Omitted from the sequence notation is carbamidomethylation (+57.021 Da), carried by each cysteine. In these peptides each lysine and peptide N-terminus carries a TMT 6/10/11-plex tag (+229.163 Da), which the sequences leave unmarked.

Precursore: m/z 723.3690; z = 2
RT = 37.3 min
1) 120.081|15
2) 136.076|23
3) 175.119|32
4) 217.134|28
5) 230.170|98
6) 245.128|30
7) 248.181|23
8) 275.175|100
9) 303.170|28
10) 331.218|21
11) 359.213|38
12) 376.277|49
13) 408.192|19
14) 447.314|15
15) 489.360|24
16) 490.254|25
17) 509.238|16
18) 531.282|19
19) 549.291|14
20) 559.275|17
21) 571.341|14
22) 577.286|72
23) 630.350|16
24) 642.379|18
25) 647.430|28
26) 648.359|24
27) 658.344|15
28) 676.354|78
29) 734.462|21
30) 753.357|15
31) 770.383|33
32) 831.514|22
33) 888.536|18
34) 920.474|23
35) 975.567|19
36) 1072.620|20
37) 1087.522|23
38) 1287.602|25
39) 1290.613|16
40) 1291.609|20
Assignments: 120.081 [immonium F]; 136.076 [immonium Y]; 175.119 [y(1)+]; 217.134 [int(PF-CO)]; 230.170 [tag ion]; 245.128 [int(PF)]; 331.218 [a(1)+]; 359.213 [b(1)+]; 408.192 [int(PFY)]; 490.254 [b(2)+]; 509.238 [y(4)-NH3+]; 549.291 [a(3)+]; 559.275 [b(3)-H2O+]; 577.286 [b(3)+]; 648.359 [a(4)+]; 658.344 [b(4)-H2O+]; 676.354 [b(4)+]; 753.357 [y(6)-NH3+]; 770.383 [y(6)+]; 920.474 [b(6)+]; 1087.522 [y(9)+]
First choice: EMSVPFYTSR
Chance of being right: 0.99
Could also be: n/a
Intensity explained: 57%; Organism: Rattus norvegicus; Precursor neutral mass: 1444.723 Da

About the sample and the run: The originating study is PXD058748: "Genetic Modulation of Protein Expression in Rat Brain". The sample was taken from Rattus norvegicus. Sample details: material: whole brain. Digestion of the proteins employed trypsin. The measurements used Orbitrap Fusion as the mass spectrometer and HCD for fragmentation.